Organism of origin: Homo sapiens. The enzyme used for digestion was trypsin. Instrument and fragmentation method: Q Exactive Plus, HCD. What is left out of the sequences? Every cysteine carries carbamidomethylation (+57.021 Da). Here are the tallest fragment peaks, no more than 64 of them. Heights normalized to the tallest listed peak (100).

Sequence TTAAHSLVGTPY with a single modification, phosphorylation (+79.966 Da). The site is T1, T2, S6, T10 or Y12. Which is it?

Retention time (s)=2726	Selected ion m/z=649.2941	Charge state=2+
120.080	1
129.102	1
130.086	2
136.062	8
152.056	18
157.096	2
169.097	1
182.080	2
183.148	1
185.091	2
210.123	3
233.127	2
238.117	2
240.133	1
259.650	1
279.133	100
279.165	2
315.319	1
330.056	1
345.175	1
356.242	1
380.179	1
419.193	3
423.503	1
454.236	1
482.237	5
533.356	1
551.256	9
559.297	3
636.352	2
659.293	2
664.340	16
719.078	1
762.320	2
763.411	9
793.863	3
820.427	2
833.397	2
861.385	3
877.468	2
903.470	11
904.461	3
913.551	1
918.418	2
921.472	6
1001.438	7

Site: S6. Peptide: TTAAHS[Phospho]LVGTPY. The signal assigned to b4 at 345.175 and b5 at 482.237 is compatible with S6 and not with T2. Agreement with b7 at 762.320, b8 at 861.385 and b9 at 918.418 is found for S6 but not for T10. For b4 at 345.175 and b5 at 482.237, S6 gives a match and placement on T1 gives none.

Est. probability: 0.98
Annotation: 182.080 = y1; 279.133 = y2; 380.179 = y3; 345.175 = b4; 482.237 = b5; 762.320 = b7; 861.385 = b8; 918.418 = b9; 419.193 = y4-H2O; 185.091 = b2-H2O; 551.256 = b6-H3PO4; 664.340 = b7-H3PO4; 763.411 = b8-H3PO4; 820.427 = b9-H3PO4; 921.472 = b10-H3PO4; 1001.438 = b10-H2O; 129.102 = VG-CO internal; 157.096 = VG internal